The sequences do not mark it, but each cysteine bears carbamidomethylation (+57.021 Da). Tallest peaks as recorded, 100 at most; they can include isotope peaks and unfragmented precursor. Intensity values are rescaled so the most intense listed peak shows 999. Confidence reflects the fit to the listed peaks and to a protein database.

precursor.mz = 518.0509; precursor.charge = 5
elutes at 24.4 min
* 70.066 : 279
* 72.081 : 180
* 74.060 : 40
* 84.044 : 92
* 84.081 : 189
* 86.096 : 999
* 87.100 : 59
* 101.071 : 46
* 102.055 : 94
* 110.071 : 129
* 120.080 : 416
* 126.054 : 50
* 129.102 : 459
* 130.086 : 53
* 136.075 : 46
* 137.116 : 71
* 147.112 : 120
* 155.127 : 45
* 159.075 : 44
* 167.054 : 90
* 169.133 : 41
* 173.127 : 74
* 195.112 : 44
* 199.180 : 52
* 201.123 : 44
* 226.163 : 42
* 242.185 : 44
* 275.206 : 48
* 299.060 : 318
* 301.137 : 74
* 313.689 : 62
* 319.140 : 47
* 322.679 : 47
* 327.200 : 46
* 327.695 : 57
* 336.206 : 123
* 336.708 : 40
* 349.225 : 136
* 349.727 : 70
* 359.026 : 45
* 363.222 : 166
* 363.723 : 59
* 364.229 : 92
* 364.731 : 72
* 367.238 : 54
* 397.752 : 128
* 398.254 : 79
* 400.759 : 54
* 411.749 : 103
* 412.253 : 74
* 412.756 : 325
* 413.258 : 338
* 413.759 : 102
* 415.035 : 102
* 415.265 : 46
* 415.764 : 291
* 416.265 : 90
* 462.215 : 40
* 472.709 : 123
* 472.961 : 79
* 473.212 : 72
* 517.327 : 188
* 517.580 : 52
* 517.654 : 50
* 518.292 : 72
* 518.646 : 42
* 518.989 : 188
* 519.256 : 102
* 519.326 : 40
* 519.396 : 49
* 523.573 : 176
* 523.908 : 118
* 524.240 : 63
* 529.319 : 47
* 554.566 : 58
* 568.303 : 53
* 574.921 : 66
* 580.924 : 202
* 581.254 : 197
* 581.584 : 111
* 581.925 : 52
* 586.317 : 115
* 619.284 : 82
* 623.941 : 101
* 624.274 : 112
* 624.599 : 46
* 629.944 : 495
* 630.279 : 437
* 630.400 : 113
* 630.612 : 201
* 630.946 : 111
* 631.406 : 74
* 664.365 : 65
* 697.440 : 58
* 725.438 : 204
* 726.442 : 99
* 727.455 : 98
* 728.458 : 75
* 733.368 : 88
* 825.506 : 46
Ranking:
1. LKEQSIFGDHRDEEEETHMKK - 90%
Elemental formula: C109H172N32O39S
Calculated monoisotopic mass: 2585.2180 Da
Error: +0.0 ppm
Protein match: Drebrin (DBN1, Q16643)
Protein positions: 251-271
Measured neutral mass: 2585.218 Da
Marked peaks: y(1)^2 (74.060) | imm E-H2O (84.044) | imm K-NH3 (84.081) | imm L/I (86.096) | imm L/I 13C (87.100) | imm Q (101.071) | imm E (102.055) | imm H (110.071) | imm F (120.080) | y(1)-H2O (129.102) | y(1)-NH3 (130.086) | y(1) (147.112) | y(3)-NH3^2 (195.112) | b(2) (242.185) | y(2) (275.206) | y(5)^2 (322.679) | y(12)^3 (523.573) | y(12)^3 13C (523.908) | y(12)^3 13C2 (524.240) | b(5)-H2O (568.303) | y(14)^3 (580.924) | y(14)^3 13C (581.254) | y(14)^3 13C2 (581.584) | b(5) (586.317) | y(15)^3 (629.944) | y(15)^3 13C (630.279) | y(15)^3 13C2 (630.612) | y(15)^3 13C3 (630.946)

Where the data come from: The sample was sourced from Homo sapiens. Sample details: strain: U2OS; material: cells; method: SILAC labelling, Q Exactive. Proteolysis: trypsin. Fragmentation: HCD.